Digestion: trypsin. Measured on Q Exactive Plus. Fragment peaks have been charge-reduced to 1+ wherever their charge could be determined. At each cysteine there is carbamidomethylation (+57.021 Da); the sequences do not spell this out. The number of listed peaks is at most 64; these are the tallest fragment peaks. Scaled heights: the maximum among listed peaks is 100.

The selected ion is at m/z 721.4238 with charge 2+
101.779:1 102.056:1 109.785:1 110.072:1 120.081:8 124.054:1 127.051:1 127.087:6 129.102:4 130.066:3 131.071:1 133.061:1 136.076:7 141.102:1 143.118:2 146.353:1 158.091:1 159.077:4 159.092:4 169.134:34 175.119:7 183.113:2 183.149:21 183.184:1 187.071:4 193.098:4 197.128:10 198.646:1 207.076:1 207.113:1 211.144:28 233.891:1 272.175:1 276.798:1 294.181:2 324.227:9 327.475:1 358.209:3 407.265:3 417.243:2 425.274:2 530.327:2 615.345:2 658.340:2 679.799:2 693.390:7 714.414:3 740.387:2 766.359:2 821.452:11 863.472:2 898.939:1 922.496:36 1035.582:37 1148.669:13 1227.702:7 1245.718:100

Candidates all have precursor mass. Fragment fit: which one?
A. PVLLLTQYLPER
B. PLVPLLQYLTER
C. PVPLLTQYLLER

C - PVPLLTQYLLER.

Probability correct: 99%
Fragment assignments: 102.056 -> imm. E, 136.076 -> imm. Y, 158.091 -> y1-NH3, 169.134 -> a2, 175.119 -> y1, 183.149 -> int PL-CO, 197.128 -> b2, 211.144 -> int PL, 294.181 -> b3, 324.227 -> int PLL, 407.265 -> b4, 417.243 -> y3, 425.274 -> int PLLT, 530.327 -> y4, 693.390 -> y5, 821.452 -> y6, 922.496 -> y7, 1035.582 -> y8, 1148.669 -> y9, 1227.702 -> y10-H2O, 1245.718 -> y10